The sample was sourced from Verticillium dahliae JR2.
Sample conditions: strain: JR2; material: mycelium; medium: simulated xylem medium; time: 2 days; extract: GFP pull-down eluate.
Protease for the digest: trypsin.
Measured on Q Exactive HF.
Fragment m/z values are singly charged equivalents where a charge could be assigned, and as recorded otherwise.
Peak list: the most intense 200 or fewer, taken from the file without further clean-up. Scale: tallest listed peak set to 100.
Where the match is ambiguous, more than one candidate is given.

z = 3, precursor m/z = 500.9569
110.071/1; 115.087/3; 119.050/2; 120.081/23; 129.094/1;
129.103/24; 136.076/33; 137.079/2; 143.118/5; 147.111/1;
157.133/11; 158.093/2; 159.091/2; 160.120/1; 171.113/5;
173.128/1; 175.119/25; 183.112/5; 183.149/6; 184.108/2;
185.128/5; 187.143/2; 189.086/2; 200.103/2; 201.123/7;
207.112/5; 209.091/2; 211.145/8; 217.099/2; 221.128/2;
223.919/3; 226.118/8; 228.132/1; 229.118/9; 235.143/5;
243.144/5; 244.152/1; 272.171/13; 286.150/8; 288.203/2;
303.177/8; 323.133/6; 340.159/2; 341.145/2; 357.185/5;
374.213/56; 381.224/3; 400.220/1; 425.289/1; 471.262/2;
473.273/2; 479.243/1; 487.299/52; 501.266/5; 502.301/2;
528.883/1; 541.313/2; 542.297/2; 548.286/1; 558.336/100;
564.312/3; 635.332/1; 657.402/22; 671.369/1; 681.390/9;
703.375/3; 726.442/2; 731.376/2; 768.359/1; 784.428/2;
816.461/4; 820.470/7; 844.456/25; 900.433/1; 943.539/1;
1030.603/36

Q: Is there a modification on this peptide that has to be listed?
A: No, none to report.

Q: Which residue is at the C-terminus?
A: Arginine, R.

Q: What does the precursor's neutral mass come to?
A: With 1.00728 as the proton mass, (m/z − 1.00728) × 3 = 1499.849 Da.

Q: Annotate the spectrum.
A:
mz,ion
558.336,y5
374.213,y3
487.299,y4
1030.603,y9
136.076,imm(Y)
175.119,y1
844.456,b7
657.402,y6
157.133,int AL-CO
229.118,b2
681.390,b6
211.145,int PL
303.177,y2
286.150,y2-NH3
201.123,a2
820.470,y7
183.149,int PL-CO
143.118,int VA-CO
243.144,int NK
171.113,int VA
185.128,int AL
357.185,y3-NH3
816.461,a7
471.262,b4
541.313,y5-NH3
473.273,int PLYV
200.103,int AQ
502.301,int KPLY
137.079,imm(Y) 13C
158.093,y1-NH3
244.152,y4^2
943.539,b8

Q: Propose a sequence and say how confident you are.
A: IDNKPLYVALAQR, 99%

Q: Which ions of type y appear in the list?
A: y1, y2, y3, y4, y5, y6, y7 and y9.